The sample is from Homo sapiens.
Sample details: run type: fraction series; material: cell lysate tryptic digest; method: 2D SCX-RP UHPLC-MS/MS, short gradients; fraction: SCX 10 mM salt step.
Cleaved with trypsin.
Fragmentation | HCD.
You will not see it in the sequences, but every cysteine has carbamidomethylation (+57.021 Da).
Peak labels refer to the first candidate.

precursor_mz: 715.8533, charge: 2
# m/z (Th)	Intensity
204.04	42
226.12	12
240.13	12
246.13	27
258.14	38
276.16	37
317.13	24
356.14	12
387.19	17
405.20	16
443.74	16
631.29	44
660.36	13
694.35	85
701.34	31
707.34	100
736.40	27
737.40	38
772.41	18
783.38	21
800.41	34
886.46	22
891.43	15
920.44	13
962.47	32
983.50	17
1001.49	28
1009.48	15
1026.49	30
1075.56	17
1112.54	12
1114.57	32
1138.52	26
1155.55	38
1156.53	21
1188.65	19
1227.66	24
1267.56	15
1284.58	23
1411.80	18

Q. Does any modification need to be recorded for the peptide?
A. Yes, record carbamylation on the N-terminus.

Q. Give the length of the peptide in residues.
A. 11 residues.

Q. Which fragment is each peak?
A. 204.04 is b1, 258.14 is y2-H2O, 276.16 is y2, 317.13 is b2, 356.14 is internal PEE, 387.19 is y3-H2O, 405.20 is y3, 443.74 is y7++, 631.29 is y5, 701.34 is b5, 707.34 is p-NH3++, 772.41 is a6, 783.38 is b6-NH3, 800.41 is b6, 886.46 is y7, 1001.49 is y8, 1009.48 is b8-NH3, 1026.49 is b8, 1114.57 is y9, 1138.52 is b9-NH3, 1155.55 is b9, 1227.66 is y10, 1267.56 is b10-NH3, 1284.58 is b10

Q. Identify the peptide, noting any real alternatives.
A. (+43.01)-CLLDRVPEEEK
How sure: 0.99